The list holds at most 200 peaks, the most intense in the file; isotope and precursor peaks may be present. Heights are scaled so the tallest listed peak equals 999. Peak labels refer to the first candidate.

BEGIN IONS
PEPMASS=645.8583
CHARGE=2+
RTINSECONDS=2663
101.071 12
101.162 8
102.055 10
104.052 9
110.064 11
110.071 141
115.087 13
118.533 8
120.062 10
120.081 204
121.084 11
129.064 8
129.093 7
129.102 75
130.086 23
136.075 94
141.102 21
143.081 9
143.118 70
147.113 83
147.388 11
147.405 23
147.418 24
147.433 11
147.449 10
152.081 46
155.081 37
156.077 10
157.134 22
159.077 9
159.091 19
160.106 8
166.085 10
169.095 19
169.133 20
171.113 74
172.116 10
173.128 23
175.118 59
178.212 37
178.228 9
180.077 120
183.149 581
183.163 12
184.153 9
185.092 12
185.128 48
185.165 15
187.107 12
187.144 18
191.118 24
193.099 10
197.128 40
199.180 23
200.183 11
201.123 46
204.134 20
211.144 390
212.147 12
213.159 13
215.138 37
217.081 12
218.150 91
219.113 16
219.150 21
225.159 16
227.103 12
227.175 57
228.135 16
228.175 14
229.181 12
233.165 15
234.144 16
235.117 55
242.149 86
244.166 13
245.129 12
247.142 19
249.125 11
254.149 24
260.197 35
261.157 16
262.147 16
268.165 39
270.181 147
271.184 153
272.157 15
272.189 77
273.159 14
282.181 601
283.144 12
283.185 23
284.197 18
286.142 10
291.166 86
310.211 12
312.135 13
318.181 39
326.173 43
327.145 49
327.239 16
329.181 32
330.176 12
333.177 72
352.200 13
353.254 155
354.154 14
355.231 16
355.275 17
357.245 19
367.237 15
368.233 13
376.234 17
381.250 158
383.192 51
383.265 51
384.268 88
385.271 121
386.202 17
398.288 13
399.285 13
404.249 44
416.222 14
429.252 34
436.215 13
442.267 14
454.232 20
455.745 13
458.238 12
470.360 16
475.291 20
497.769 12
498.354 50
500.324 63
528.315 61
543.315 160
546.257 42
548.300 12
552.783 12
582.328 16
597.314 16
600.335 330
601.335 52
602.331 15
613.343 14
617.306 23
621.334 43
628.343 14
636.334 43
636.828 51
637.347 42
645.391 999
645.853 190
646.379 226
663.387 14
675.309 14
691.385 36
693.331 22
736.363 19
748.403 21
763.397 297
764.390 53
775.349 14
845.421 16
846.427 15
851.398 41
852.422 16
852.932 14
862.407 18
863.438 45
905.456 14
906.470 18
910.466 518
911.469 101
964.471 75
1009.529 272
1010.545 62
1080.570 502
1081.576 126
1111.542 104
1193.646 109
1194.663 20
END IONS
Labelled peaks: 147.11: y1, 218.15: y2, 333.18: y3, 543.32: y5, 600.34: y6, 763.40: y7, 910.47: y8, 1009.53: y9, 1080.57: y10, 1193.65: y11, 211.14: b2, 282.18: b3, 381.25: b4, 528.32: b5, 691.39: b6, 748.40: b7, 129.10: y1-18, 130.09: y1-17, 201.12: y2-17, 582.33: y6-18, 183.15: a2, 353.25: a4, 500.32: a5, 663.39: a6, 637.35: p-17(2+), 645.85: p(2+), 143.12: AV-28 internal, 155.08: GP internal, 157.13: LA-28 internal, 171.11: AV internal, 185.13: LA internal, 219.15: VF-28 internal, 247.14: VF internal, 268.17: GPL internal, 284.20: LAV internal, 318.18: AVF internal, 326.17: PLD internal, 383.19: GPLD internal, 120.08: F immonium, 136.08: Y immonium, 121.08: F immonium M+1, 172.12: AV internal M+1, 184.15: a2 M+1, 212.15: b2 M+1, 283.19: b3 M+1, 601.34: y6 M+1, 602.33: y6 M+2, 764.39: y7 M+1, 911.47: y8 M+1, 1010.55: y9 M+1, 1081.58: y10 M+1, 1194.66: y11 M+1
Candidate: PLAVFYGPLDAK [0.99]
Formula: C63H95N13O16
Monoisotopic mass: 1289.7020 Da
Matched intensity: 57%
Bond coverage: 10 of 11
Neutral mass: 1289.702 Da
Termini: one end was not made by the enzyme

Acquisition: Note that the data were acquired on Orbitrap Fusion ETD with HCD fragmentation. Sample: chemically synthesised peptides.